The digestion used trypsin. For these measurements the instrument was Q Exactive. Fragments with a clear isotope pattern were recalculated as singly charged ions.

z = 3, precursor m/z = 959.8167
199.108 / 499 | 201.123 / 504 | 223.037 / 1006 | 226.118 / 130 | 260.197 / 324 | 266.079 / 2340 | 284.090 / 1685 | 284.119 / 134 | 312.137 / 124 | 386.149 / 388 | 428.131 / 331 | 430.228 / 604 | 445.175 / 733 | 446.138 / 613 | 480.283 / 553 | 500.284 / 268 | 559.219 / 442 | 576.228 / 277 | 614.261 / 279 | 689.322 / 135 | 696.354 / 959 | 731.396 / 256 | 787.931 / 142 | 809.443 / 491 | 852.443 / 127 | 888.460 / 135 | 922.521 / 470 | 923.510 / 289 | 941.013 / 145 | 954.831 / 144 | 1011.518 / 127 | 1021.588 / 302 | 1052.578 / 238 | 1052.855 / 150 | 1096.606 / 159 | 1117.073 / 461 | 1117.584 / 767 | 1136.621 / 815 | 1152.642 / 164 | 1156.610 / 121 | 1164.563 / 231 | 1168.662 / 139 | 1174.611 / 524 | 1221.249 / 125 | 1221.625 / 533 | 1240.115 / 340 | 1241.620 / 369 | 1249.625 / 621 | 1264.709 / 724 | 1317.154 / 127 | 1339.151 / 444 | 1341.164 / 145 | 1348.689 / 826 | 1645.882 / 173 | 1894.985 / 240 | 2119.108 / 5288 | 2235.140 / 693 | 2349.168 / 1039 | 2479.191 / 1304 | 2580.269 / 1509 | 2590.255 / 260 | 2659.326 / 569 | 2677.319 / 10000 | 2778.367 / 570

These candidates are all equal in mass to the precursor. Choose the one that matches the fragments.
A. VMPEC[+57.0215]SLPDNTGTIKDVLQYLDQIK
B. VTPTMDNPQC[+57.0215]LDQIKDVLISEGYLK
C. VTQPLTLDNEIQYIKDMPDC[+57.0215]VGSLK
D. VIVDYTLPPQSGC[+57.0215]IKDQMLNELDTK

B, that is, VTPTMDNPQC[+57.0215]LDQIKDVLISEGYLK. Matching the b and y ions to the spectrum gives 2 for A, 19 for B, 5 for C and 1 for D.

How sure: confident
Peak identities:
- 260.197: y2
- 480.283: y4
- 696.354: y6
- 809.443: y7
- 922.521: y8
- 1021.588: y9
- 1136.621: y10
- 1264.709: y11
- 1011.518: y17^2+
- 2119.108: y18
- 1117.073: y19^2+
- 1174.611: y20^2+
- 2479.191: y21
- 1240.115: y21^2+
- 2580.269: y22
- 2677.319: y23
- 1339.151: y23^2+
- 2778.367: y24
- 201.123: b2
- 2659.326: y23-18
- 199.108: internal-TP
- 226.118: internal-PQ
- 386.149: internal-PQC[+57.0215]
- 445.175: internal-PTMD
- 559.219: internal-PTMDN
- 614.261: internal-PQC[+57.0215]LD
- 1117.584: y19^2+ iso1